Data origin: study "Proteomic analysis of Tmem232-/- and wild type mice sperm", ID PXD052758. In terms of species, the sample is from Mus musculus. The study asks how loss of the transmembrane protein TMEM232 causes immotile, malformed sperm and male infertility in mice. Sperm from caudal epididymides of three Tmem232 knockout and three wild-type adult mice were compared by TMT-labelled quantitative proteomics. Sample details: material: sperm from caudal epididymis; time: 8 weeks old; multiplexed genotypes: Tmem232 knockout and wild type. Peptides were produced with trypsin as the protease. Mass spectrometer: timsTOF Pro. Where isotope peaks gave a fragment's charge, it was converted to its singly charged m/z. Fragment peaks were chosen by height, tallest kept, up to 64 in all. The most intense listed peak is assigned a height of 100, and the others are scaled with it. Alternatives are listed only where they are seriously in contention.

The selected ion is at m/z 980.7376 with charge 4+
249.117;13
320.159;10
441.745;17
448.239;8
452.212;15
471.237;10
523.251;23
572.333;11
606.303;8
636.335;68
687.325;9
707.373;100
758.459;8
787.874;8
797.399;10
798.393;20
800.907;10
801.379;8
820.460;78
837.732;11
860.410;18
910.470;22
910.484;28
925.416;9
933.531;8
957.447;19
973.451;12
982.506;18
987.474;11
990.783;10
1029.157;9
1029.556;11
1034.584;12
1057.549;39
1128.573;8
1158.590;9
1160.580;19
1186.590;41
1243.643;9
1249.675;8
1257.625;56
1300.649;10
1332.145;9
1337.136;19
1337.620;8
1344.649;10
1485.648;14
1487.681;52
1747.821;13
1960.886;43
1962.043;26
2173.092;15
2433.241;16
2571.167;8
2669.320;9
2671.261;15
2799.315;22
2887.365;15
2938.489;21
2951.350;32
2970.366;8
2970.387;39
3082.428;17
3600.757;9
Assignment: YGVKPHDIFEAN(deam)DLFENTNHTQVQSTLLALASM(ox)AK (confidence 95%)
Modified residues: deamidation on N12 and oxidation on M33
Explained intensity: 57%
Cleavages seen: 18 of 34
Organism: Mus musculus
Order not fixed by the main ion series: Y1-V3, K4-D7, N12-D13, E16-V23, S32-K35
Matched peaks: 320.159 -> b3; 452.212 -> y4; 523.251 -> y5; 636.335 -> y6; 707.373 -> y7; 797.399 -> b7; 820.460 -> y8; 910.484 -> b8; 933.531 -> y9; 1029.556 -> a9; 1034.584 -> y10; 1057.549 -> b9; 1158.590 -> a10; 1160.580 -> y21++; 1186.590 -> b10; 1249.675 -> y12; 1257.625 -> b11; 1332.145 -> y24++; 1487.681 -> b13; 1747.821 -> b15; 2173.092 -> y20; 2433.241 -> y22; 2671.261 -> b23; 2799.315 -> b24; 2970.366 -> b26-NH3; 3082.428 -> b27-H2O; 3600.757 -> y32